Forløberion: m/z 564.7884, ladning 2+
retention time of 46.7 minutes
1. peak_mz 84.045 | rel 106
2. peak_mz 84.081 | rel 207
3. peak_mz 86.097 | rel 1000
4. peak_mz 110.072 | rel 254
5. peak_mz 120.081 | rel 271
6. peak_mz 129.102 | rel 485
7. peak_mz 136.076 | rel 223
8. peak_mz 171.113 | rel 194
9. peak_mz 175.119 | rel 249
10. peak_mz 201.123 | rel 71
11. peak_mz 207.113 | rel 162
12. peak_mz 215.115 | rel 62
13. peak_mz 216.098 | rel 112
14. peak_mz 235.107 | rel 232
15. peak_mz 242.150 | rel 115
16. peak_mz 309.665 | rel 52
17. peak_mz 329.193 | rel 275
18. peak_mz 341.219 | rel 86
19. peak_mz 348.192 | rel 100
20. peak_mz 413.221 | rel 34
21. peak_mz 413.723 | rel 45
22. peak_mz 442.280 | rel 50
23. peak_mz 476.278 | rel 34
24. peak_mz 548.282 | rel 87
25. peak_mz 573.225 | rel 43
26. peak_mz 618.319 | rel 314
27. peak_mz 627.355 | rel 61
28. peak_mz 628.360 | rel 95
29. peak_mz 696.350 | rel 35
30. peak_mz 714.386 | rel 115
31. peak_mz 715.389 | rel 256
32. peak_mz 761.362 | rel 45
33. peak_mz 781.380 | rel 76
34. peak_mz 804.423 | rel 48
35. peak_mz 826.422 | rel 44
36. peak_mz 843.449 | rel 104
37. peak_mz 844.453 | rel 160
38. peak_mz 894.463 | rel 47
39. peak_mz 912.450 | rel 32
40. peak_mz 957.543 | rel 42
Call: SFLYPGTSTR
Reliability: probable
PTMs: none; Formula: C51H77N13O16; Share of listed intensity explained: 45%; Cleavages seen: 4 of 9; From protein: Denticleless protein homolog (Dtl, Q3TLR7); Position in protein: 261-270; Protein's organism: Mus musculus; Precursor neutral mass: 1127.562 Da; Order not shown by the fragments: S1-F2, P5-T9
Assigned peaks: 175.119 (y1) | 618.319 (y6) | 309.665 (y6 2+) | 781.380 (y7) | 894.463 (y8) | 235.107 (b2) | 348.192 (b3) | 207.113 (a2) | 86.097 (imm(L/I)) | 120.081 (imm(F)) | 136.076 (imm(Y))

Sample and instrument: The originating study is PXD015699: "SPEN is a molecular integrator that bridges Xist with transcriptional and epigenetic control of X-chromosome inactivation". Sample species: Mus musculus. Peptides were produced with trypsin as the protease. Instrument: Q Exactive HF-X, HCD.